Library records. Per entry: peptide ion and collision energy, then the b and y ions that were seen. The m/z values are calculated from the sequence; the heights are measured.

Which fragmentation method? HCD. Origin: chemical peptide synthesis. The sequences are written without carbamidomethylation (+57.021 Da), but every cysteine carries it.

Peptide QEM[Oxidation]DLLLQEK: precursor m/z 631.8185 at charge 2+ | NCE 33
  147.113 | 577 y1
  258.108 | 338 b2
  276.155 | 535 y2
  404.214 | 464 y3
  503.268 | 56 y8^2
  517.298 | 999 y4
  630.382 | 971 y5
  633.255 | 56 b5
  743.466 | 324 y6
  858.493 | 436 y7
  1005.529 | 267 y8
  1134.571 | 70 y9

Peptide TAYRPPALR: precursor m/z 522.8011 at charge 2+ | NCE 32
  173.092 | 180 b2
  175.119 | 619 y1
  277.176 | 100 y5^2
  288.203 | 20 y2
  295.158 | 10 b5^2
  336.155 | 40 b3
  355.227 | 40 y6^2
  435.745 | 10 b8^2
  436.759 | 60 y7^2
  456.293 | 50 y4
  472.277 | 50 y8^2
  492.257 | 340 b4
  553.346 | 999 y5
  757.399 | 200 b7
  870.483 | 310 b8

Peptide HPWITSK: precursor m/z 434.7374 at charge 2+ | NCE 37
  147.113 | 509 y1
  234.145 | 529 y2
  235.119 | 999 b2
  335.193 | 659 y3
  366.208 | 130 y6^2
  421.198 | 180 b3
  448.277 | 400 y4
  534.282 | 70 b4
  634.356 | 340 y5
  722.362 | 80 b6
  731.409 | 290 y6

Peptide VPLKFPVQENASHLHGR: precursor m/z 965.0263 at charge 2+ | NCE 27
  175.119 | 40 y1
  197.128 | 220 b2
  232.140 | 160 y2
  310.213 | 160 b3
  369.199 | 140 y3
  438.307 | 480 b4
  482.283 | 100 y4
  585.376 | 819 b5
  619.342 | 60 y5
  672.842 | 80 y12^2
  682.429 | 60 b6
  706.374 | 80 y6
  746.376 | 60 y13^2
  777.411 | 40 y7
  891.454 | 100 y8
  1020.497 | 80 y9
  1148.556 | 100 y10
  1152.641 | 40 b10
  1247.624 | 60 y11
  1344.677 | 999 y12
  1491.745 | 240 y13

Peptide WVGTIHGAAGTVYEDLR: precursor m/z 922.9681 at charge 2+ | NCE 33
  175.119 | 455 y1
  286.155 | 194 b2
  288.203 | 879 y2
  343.176 | 46 b3
  403.230 | 70 y3
  444.224 | 97 b4
  644.818 | 314 y12^2
  694.367 | 120 b6
  780.394 | 133 y15^2
  822.426 | 93 b8
  893.463 | 75 b9
  952.473 | 208 y8
  1023.511 | 235 y9
  1094.548 | 141 y10
  1151.569 | 999 y11
  1288.628 | 633 y12
  1401.712 | 103 y13
  1557.733 | 100 b15
  1559.781 | 160 y15

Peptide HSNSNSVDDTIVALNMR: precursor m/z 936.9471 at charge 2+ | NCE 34
  175.119 | 319 y1
  225.098 | 999 b2
  306.159 | 103 y2
  339.141 | 180 b3
  420.202 | 172 y3
  426.173 | 120 b4
  533.286 | 171 y4
  540.216 | 158 b5
  604.324 | 477 y5
  627.248 | 69 b6
  703.392 | 333 y6
  726.317 | 103 b7
  816.476 | 169 y7
  841.344 | 138 b8
  917.524 | 732 y8
  956.370 | 126 b9
  1032.551 | 559 y9
  1057.418 | 57 b10
  1147.578 | 602 y10
  1170.502 | 90 b11
  1246.646 | 386 y11
  1269.571 | 60 b12
  1333.678 | 382 y12
  1340.608 | 48 b13
  1447.721 | 264 y13
  1534.753 | 267 y14
  1648.796 | 425 y15
  1735.828 | 340 y16

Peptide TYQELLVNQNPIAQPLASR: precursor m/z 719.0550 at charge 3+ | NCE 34
  175.119 | 102 y1
  262.151 | 48 y2
  265.118 | 93 b2
  272.166 | 32 y5^2
  333.188 | 55 y3
  393.177 | 79 b3
  446.272 | 27 y4
  476.782 | 105 y9^2
  522.219 | 122 b4
  543.325 | 528 y5
  635.304 | 124 b5
  671.383 | 219 y6
  742.421 | 728 y7
  748.388 | 121 b6
  847.456 | 60 b7
  855.505 | 145 y8
  952.557 | 999 y9
  1066.600 | 155 y10
  1089.557 | 27 b9
  1194.659 | 18 y11
  1203.600 | 19 b10
  1308.702 | 43 y12
  1407.770 | 17 y13

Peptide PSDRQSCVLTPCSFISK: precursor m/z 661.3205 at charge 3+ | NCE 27
  147.113 | 60 y1
  185.092 | 20 b2
  234.145 | 70 y2
  300.119 | 10 b3
  336.159 | 20 b6^2
  347.229 | 20 y3
  416.174 | 400 b7^2
  419.710 | 470 y7^2
  456.220 | 10 b4
  465.709 | 589 b8^2
  470.234 | 150 y8^2
  494.297 | 20 y4
  522.251 | 310 b9^2
  572.774 | 280 b10^2
  581.329 | 60 y5
  584.279 | 30 b5
  671.311 | 30 b6
  701.316 | 10 b12^2
  741.360 | 60 y6
  818.366 | 20 b14^2
  831.341 | 110 b7
  838.413 | 999 y7
  841.921 | 50 y14^2
  874.908 | 10 b15^2
  899.435 | 40 y15^2
  918.424 | 20 b16^2
  930.410 | 260 b8
  939.460 | 450 y8
  942.951 | 80 y16^2
  1043.494 | 120 b9
  1052.544 | 190 y9
  1144.542 | 120 b10
  1151.613 | 30 y10